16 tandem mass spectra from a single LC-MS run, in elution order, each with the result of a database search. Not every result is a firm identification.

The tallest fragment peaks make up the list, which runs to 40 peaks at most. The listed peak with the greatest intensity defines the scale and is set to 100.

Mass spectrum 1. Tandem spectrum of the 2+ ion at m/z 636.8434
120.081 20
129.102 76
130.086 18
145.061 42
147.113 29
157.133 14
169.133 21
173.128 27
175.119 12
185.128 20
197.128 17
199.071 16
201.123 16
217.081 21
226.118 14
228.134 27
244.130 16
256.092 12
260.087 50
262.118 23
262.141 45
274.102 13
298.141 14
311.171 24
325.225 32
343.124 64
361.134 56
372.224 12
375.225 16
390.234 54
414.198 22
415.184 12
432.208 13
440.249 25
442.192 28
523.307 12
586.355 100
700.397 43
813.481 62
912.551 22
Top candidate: SGDLSPEVSIIR (very likely, 90%)
Mass error: +0.1 ppm; Cleavages seen: 4 of 11; Precursor neutral mass: 1271.672 Da
Matched peaks:
b2	145.061
y1	175.119
b3	260.087
b5-H2O	442.192
y7	813.481

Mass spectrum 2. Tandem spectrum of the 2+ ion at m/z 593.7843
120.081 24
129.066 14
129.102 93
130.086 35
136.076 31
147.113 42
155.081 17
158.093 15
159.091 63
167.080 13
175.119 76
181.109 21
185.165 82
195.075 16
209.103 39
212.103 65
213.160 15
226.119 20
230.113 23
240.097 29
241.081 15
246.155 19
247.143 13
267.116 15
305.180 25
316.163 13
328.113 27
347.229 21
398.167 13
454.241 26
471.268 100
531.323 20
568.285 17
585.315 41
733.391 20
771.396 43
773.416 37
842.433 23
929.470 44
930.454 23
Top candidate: QESAWNPQAR (near certain, 99%)
Mass error: +1.1 ppm; Cleavages seen: 7 of 9; Precursor neutral mass: 1185.554 Da
Matched peaks:
y1-NH3	158.093
immonium W	159.091
y1	175.119
int NP	212.103
int PQ	226.119
a2	230.113
b2-H2O	240.097
b2-NH3	241.081
y2	246.155
b3-NH3	328.113
b4-H2O	398.167
y4-NH3	454.241
y4	471.268
y5-NH3	568.285
y5	585.315
y6	771.396
y7	842.433
y8	929.470

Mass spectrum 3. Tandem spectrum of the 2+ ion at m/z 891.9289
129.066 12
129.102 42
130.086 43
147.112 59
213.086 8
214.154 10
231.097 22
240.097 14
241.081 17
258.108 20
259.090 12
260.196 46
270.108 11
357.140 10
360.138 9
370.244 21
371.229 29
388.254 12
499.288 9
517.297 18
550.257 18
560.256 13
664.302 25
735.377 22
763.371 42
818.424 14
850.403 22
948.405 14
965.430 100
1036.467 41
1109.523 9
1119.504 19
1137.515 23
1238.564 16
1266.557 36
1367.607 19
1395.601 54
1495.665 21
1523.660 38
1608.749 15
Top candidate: RYTENVSDATEEQIK (near certain, 99%)
Mass error: +0.0 ppm; Cleavages seen: 11 of 14; Precursor neutral mass: 1781.843 Da
Matched peaks:
y1-H2O	129.102
y1-NH3	130.086
y1	147.112
int TE-H2O	213.086
int TE	231.097
int EQ-H2O	240.097
int EE-H2O	241.081
int EQ	258.108
int EE	259.090
y2	260.196
int TEE	360.138
y3-H2O	370.244
y3-NH3	371.229
y3	388.254
y4-H2O	499.288
y4	517.297
b4	550.257
b10-H2O 2+	560.256
b5	664.302
a6	735.377
b6	763.371
y7	818.424
b7	850.403
b8-NH3	948.405
b8	965.430
b9	1036.467
a10	1109.523
b10-H2O	1119.504
b10	1137.515
a11	1238.564
b11	1266.557
a12	1367.607
b12	1395.601
a13	1495.665
b13	1523.660
y14-H2O	1608.749

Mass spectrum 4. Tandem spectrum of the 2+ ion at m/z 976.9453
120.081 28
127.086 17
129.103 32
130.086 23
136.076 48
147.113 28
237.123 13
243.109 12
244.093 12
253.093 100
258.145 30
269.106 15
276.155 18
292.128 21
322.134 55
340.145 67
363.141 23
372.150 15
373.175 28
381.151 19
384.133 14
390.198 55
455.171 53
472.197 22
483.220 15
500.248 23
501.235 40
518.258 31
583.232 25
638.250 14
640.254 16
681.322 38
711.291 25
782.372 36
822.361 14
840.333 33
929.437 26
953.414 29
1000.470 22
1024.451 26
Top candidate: AMHDQGAELAFTYQNEK (near certain, 99%)
Mass error: +1.3 ppm; Cleavages seen: 14 of 16; Precursor neutral mass: 1951.876 Da
Matched peaks:
immonium F	120.081
y1-H2O	129.103
y1-NH3	130.086
immonium Y	136.076
y1	147.113
int QN	243.109
int DQ	244.093
int HD	253.093
y2-H2O	258.145
int MH	269.106
y2	276.155
int YQ	292.128
b3-H2O	322.134
b3	340.145
int QNE	372.150
y3-NH3	373.175
int HDQ	381.151
int MHD	384.133
y3	390.198
b4	455.171
y4-H2O	500.248
y4-NH3	501.235
y4	518.258
b5	583.232
b6	640.254
y5	681.322
b7	711.291
y6	782.372
b8	840.333
y7	929.437
b9	953.414
y8	1000.470
b10	1024.451

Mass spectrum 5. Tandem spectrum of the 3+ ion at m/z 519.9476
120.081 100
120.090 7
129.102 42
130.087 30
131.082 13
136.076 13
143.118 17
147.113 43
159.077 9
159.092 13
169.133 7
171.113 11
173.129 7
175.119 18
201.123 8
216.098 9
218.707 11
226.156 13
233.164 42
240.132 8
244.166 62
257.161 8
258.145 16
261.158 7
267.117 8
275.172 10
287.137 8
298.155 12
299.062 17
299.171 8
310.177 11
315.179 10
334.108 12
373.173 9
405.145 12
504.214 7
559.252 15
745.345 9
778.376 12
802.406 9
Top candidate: ASQAVLSVWKEDPK (very likely, 90%)
Mass error: +0.7 ppm; Cleavages seen: 5 of 13; Precursor neutral mass: 1556.821 Da
Matched peaks:
y1-H2O	129.102
y1-NH3	130.087
a2	131.082
y1	147.113
b2	159.077
immonium W	159.092
y2-H2O	226.156
y2	244.166
b3	287.137
int QAV	299.171
int KED	373.173
int WKED	559.252
y6	802.406

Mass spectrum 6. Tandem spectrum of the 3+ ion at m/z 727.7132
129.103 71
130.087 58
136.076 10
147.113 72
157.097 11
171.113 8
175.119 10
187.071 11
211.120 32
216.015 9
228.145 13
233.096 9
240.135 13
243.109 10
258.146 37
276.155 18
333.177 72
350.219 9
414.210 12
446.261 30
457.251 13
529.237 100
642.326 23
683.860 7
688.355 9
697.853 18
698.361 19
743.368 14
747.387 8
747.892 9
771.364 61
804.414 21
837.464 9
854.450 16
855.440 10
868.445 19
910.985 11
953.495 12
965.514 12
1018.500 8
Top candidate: ARGEDIEPLRQEVNQLGEK (near certain, 99%)
Mass error: -0.4 ppm; Cleavages seen: 12 of 18; Precursor neutral mass: 2180.118 Da
Matched peaks:
y1-H2O	129.103
y1-NH3	130.087
y1	147.113
int LG	171.113
int GE	187.071
b2-NH3	211.120
b2	228.145
int NQ	243.109
y2-H2O	258.146
y2	276.155
y3	333.177
b4	414.210
y4	446.261
b5	529.237
b6	642.326
b12 2+	697.853
b12 2+ M+1	698.361
a7	743.368
b13 2+	747.387
b13 2+ M+1	747.892
b7	771.364
b14 2+	804.414
b15 2+	868.445
b17 2+	953.495

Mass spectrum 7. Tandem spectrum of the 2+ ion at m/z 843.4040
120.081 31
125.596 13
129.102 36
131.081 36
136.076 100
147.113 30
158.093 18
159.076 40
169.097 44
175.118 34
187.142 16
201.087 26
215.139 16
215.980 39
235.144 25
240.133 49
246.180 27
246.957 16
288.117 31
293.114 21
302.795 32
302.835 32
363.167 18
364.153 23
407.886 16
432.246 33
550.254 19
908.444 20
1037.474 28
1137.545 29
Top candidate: VSAEYVENFTNGEVK (very likely, 90%)
Mass error: -0.6 ppm; Cleavages seen: 6 of 14; Precursor neutral mass: 1684.793 Da
Matched peaks:
immonium F	120.081
y1-H2O	129.102
int SA-CO	131.081
immonium Y	136.076
y1	147.113
int SA	159.076
b2-H2O	169.097
int AE	201.087
b3-H2O	240.133
y2	246.180
int SAE	288.117
int EY	293.114
int NFT	363.167
y4	432.246
b5	550.254
y8	908.444
y9	1037.474

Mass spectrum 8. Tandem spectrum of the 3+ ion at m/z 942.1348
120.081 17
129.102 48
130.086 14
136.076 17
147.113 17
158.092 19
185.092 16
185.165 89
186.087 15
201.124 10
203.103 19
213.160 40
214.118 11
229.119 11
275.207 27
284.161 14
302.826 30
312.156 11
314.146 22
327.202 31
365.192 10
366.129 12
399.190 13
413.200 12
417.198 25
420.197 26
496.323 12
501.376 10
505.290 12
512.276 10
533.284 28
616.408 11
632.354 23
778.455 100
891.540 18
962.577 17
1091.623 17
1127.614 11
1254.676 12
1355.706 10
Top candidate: LVNAQFSQHQETQADNFSYDLLKK (very likely, 90%)
Mass error: -0.1 ppm; Cleavages seen: 7 of 23; Precursor neutral mass: 2823.383 Da
Matched peaks:
immonium F	120.081
y1-H2O	129.102
y1-NH3	130.086
immonium Y	136.076
y1	147.113
a2	185.165
b2	213.160
y2	275.207
int NAQ	314.146
b3	327.202
int SYD	366.129
y4	501.376
y5	616.408
y9	1127.614
Another precursor seems to contribute: TTVDLTYEAIPANHIVK (2+, m/z 943.01): b2 203.103, b4 417.198, y4 496.323, y7 778.455, y8 891.540, y9 962.577, y10 1091.623, y11 1254.676

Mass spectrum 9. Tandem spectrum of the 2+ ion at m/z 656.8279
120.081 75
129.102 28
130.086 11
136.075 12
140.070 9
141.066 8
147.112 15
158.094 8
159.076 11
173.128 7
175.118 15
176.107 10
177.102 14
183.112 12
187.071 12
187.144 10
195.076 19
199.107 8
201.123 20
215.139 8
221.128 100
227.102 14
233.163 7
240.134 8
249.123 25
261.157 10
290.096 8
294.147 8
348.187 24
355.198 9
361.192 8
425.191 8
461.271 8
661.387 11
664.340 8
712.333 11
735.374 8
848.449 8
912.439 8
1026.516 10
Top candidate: ETGLSISSLMM(ox)K (very likely, 85%)
Mass error: -0.1 ppm; Cleavages seen: 4 of 11; Precursor neutral mass: 1311.641 Da
Matched peaks:
y1-H2O	129.102
y1-NH3	130.086
y1	147.112
y2	294.147
y3-CH4SO	361.192
y3	425.191
y6	712.333
y8-CH4SO	848.449
Another precursor seems to contribute: TFSSDISLISGGK (2+, m/z 656.34): b2 249.123, y3 261.157, y4 348.187, y5 461.271, y7 661.387

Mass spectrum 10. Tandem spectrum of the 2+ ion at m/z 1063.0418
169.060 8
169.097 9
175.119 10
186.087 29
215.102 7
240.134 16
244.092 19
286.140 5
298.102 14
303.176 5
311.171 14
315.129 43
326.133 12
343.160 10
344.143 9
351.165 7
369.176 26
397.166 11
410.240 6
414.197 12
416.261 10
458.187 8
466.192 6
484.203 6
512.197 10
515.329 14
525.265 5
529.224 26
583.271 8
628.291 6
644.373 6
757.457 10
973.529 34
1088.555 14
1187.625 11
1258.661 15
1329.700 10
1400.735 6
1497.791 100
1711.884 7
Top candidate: ANEVDVPAAAVDSEIEVLQR (near certain, 99%)
Mass error: -0.4 ppm; Cleavages seen: 17 of 19; Precursor neutral mass: 2124.069 Da
Matched peaks:
b2-NH3	169.060
int PA	169.097
y1	175.119
b2	186.087
int VD	215.102
int PAA	240.134
int NE	244.092
int AVD	286.140
b3-NH3	298.102
y2	303.176
int PAAA	311.171
b3	315.129
int EVD-H2O	326.133
int NEV	343.160
int EVD	344.143
int PAAAV	410.240
b4	414.197
y3	416.261
int NEVD	458.187
b5-NH3	512.197
y4	515.329
int PAAAVD	525.265
b5	529.224
b6	628.291
y5	644.373
y6	757.457
y8	973.529
y9	1088.555
y10	1187.625
y11	1258.661
y12	1329.700
y13	1400.735
y14	1497.791
y16	1711.884

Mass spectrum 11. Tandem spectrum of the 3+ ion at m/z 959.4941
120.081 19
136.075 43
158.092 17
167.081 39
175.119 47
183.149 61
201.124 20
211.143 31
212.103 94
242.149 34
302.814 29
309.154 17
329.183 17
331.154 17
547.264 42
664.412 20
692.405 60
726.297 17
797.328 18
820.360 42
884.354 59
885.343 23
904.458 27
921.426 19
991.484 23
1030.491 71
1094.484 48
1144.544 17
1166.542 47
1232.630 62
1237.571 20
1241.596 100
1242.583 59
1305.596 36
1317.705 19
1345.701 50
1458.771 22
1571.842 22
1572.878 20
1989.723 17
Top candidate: IQSLLHPNEEALILPNPISADM(ox)SAMR (likely, 70%); IQSLLHPNEEALILPNPISADMSAM(ox)R (long shot, 20%)
The site of the modification is ambiguous.
Precursor neutral mass: 2875.460 Da
Matched peaks (top candidate):
y1-NH3	158.092
y1	175.119
b2	242.149
int PNP	309.154
b3	329.183
y5-CH4SO	547.264
a6	664.412
b6	692.405
y6	726.297
y7	797.328
y8-CH4SO	820.360
y8	884.354
y10-CH4SO	1030.491
y10	1094.484
b10-NH3	1144.544
b11	1232.630
y12-CH4SO	1241.596
y12	1305.596
b12	1345.701
b13	1458.771

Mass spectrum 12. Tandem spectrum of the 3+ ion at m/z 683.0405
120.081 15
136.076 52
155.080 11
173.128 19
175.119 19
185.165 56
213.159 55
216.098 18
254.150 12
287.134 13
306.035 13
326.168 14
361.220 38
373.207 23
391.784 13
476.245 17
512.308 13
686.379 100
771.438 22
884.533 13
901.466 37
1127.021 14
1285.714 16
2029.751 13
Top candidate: IVIADYSSAILSQPLDVSR (very likely, 90%)
Mass error: -0.0 ppm; Cleavages seen: 8 of 18; Precursor neutral mass: 2046.100 Da
Matched peaks:
immonium Y	136.076
y1	175.119
a2	185.165
b2	213.159
int SQ	216.098
int PLD	326.168
y3	361.220
y4	476.245
b5	512.308
y6	686.379
y8	901.466
y12	1285.714

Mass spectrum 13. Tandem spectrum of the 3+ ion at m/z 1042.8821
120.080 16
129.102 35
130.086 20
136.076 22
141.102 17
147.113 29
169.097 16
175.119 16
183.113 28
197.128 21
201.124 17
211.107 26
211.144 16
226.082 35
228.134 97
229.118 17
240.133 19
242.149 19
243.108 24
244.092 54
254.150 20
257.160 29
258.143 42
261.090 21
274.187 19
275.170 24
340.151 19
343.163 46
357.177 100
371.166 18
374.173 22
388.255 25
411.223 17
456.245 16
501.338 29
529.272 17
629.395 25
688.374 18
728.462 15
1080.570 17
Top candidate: LNEVMELLHPVWEEHSDLNLVQLLQK (very likely, 90%)
Mass error: +0.8 ppm; Cleavages seen: 9 of 25; Precursor neutral mass: 3125.624 Da
Matched peaks:
y1-H2O	129.102
y1-NH3	130.086
y1	147.113
int PV	197.128
int EV-CO	201.124
b2-NH3	211.107
int NE-H2O	226.082
b2	228.134
int EV	229.118
int QL	242.149
int NE	244.092
y2-H2O	257.160
y2-NH3	258.143
int ME	261.090
y2	275.170
b3-NH3	340.151
int NEV	343.163
b3	357.177
int MEL	374.173
y3	388.255
b4	456.245
y4	501.338
y5	629.395
y6	728.462

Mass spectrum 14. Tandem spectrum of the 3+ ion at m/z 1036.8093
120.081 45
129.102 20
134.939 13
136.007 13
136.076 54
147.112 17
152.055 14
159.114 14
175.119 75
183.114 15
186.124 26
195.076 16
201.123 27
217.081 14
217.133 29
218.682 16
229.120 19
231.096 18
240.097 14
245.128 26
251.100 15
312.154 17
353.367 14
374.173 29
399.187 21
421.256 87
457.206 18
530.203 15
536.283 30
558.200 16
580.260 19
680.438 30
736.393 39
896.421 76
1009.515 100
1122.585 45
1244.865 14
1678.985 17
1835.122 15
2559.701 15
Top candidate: YSESLLDSDNPFETEQMIIC(cam)SLDFVR (very likely, 90%)
Mass error: -1.4 ppm; Cleavages seen: 9 of 25; Precursor neutral mass: 3107.406 Da
Matched peaks:
immonium F	120.081
immonium Y	136.076
y1	175.119
int SL-H2O	183.114
int SL	201.123
int SE	217.081
int PF-CO	217.133
int LD	229.120
int ET	231.096
int PF	245.128
b2	251.100
int PFE	374.173
y3	421.256
y4	536.283
b5	580.260
y6	736.393
y7	896.421
y8	1009.515
y9	1122.585

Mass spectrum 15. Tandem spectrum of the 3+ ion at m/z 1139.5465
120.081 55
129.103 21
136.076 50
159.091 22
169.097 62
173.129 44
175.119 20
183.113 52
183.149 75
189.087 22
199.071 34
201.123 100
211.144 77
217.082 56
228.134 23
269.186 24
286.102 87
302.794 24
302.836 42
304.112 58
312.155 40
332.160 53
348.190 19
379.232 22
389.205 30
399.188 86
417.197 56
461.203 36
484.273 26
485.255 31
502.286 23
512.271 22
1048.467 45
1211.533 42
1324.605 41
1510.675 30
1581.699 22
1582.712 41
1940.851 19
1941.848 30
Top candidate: LSESLPLPAYEFESSGKAWLYGMNFNYRF (very likely, 90%)
Mass error: -1.4 ppm; Cleavages seen: 7 of 28; Precursor neutral mass: 3415.618 Da
Matched peaks:
immonium F	120.081
immonium Y	136.076
immonium W	159.091
int PA	169.097
a2	173.129
b2-H2O	183.113
int LP-CO	183.149
int SE-CO	189.087
int SE-H2O	199.071
b2	201.123
int LP	211.144
int SE	217.082
int SES-H2O	286.102
int SES	304.112
b3-H2O	312.155
int PAY	332.160
int PLPA	379.232
a4	389.205
b4-H2O	399.188
b4	417.197
int PAYE	461.203
y3	485.255
b5-H2O	512.271
y8	1048.467
y9	1211.533
y10	1324.605
y11	1510.675

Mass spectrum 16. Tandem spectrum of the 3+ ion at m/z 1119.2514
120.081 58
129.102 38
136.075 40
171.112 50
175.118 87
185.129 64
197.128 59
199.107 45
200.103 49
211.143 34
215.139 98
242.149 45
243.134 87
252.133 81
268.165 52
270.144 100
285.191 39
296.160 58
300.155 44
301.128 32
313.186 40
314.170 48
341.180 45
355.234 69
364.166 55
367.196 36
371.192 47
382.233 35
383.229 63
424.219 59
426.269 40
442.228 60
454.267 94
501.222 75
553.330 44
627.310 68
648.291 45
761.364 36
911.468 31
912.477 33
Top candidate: ELAAGLPTAIAVASTDNLFLEQLQQLFHC(cam)GK (toss-up, 60%)
Precursor neutral mass: 3354.732 Da
Matched peaks:
immonium F	120.081
y1-H2O	129.102
int AAG	200.103
a2	215.139
int AGL	242.149
b2	243.134
int PTA-H2O	252.133
int GLP	268.165
int PTA	270.144
b3-H2O	296.160
int LAAG	313.186
b3	314.170
int AIAV	355.234
y3	364.166
b4-H2O	367.196
int LEQ	371.192
int LPTA	383.229
b5-H2O	424.219
b5	442.228
int PTAIA	454.267
y4	501.222
int PTAIAV	553.330
y5	648.291
y6	761.364

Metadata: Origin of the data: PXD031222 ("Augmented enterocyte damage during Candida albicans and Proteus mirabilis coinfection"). Species in the dataset: Candida albicans and Proteus mirabilis HI4320. Sample details: strain: HI4320; medium: KBM cell culture medium; treatment: none (unconditioned medium); time: 5 h. The digestion used trypsin. Mass spectrometer used: Q Exactive HF.